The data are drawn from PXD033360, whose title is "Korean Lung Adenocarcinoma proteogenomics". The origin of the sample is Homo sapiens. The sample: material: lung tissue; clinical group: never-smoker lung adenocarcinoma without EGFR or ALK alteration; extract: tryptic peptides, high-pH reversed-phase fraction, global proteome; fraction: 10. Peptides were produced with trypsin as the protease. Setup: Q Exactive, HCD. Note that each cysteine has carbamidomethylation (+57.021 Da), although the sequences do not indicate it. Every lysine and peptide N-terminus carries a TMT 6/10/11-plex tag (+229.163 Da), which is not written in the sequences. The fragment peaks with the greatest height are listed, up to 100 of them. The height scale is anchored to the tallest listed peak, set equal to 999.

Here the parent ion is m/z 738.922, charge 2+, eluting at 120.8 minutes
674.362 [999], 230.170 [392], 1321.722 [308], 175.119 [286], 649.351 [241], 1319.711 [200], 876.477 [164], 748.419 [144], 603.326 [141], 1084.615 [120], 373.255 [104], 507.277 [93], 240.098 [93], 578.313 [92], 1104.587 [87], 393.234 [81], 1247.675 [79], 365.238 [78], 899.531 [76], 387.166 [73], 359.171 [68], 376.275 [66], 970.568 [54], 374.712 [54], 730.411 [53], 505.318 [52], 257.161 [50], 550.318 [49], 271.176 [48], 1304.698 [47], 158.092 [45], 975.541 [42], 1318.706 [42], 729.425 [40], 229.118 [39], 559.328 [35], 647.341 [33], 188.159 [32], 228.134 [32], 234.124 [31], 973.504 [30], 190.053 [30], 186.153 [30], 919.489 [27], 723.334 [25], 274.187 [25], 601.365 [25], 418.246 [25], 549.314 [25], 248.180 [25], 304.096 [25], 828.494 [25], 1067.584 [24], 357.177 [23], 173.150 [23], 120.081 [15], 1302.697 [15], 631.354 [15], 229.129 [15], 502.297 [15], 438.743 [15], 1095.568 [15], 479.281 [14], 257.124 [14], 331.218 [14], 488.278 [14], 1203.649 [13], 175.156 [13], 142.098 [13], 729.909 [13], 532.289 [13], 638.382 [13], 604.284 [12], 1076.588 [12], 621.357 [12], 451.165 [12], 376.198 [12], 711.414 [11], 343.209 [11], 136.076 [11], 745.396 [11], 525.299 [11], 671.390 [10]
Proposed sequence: YNAAVQVEVVR (prob. 99%)
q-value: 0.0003
Protein: Protein Wnt-7b (WNT7B, P56706)
Precursor neutral mass: 1475.829 Da
Fragment matches:
136.08: imm(Y)
158.09: y1-NH3
175.12: y1
230.17: whole tag
257.12: int. NAA
257.16: y2-NH3
274.19: y2
357.18: int. QVE
365.24: a1
373.26: y3
393.23: b1
479.28: a2
502.30: y4
507.28: b2
550.32: a3
578.31: b3
601.37: y5
621.36: a4
649.35: b4
711.41: y6-H2O
729.43: y6
729.91: precursor-H2O++
730.41: precursor-NH3++
748.42: b5
828.49: y7
876.48: b6
899.53: y8
970.57: y9
975.54: b7
1067.58: y10-NH3
1076.59: a8
1084.62: y10
1104.59: b8
1203.65: b9
Another precursor seems to contribute: TLDGELDEK/2 at m/z 739.41, with y1 376.28, y2 505.32, b3 559.33, b5 745.40, y6 919.49, b7 973.50